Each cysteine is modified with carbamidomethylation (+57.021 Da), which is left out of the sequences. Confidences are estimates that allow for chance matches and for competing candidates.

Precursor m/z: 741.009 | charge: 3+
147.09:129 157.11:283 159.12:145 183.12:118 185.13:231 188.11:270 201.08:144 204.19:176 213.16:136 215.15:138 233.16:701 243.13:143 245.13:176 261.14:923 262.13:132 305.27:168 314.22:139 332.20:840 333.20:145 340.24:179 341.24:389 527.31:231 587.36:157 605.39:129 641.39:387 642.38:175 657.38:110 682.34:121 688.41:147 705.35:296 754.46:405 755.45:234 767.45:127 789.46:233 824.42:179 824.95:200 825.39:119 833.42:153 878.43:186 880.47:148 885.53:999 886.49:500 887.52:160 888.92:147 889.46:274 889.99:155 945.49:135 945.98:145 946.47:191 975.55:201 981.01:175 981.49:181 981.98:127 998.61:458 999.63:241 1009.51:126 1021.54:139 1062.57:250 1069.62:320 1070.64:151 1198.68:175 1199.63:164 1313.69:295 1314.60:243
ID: MEALENGYDEAIMLNWHGK
Conf.: 99%
Modified residues: none | Elemental formula: C97H145N25O31S2 | Cleavages seen: 16 of 18 | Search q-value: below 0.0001 | Protein: Branched-chain-amino-acid aminotransferase (ilvE, A9A1W7) | Location: 170-188 | Protein's organism: Nitrosopumilus maritimus | Neutral mass: 2220.005 Da | Order taken from the database: M1-E2, G7-Y8
Fragment ions:
y7	885.53
b2	261.14
b3	332.20
a2	233.16
y7+i	886.49
y8	998.61
y6	754.46
y3	341.24
y5	641.39
y9	1069.62
y11	1313.69
y11+i	1314.60
y8+i	999.63
y6+i	755.45
y4	527.31
y14^2	824.42
y2	204.19
y17^2	981.01
y10	1198.68
y5+i	642.38
y10+i	1199.63
y9+i	1070.64
y15^2	888.92
b6	688.41
imm(W)	159.12
b2-H2O	243.13
b3-H2O	314.22
y16^2	945.49
y1	147.09
y13^2	767.45
b17^2	1009.51
y11^2	657.38

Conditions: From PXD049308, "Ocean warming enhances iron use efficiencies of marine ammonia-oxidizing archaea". Derived from Nitrosopumilus maritimus SCM1. Sample details: strain: SCM1; material: whole cells; medium: trace metal clean medium with 1 mM ammonia. Digestion protease: trypsin. Measured on Orbitrap Fusion. Expect fragment mass errors of up to 0.5 m/z.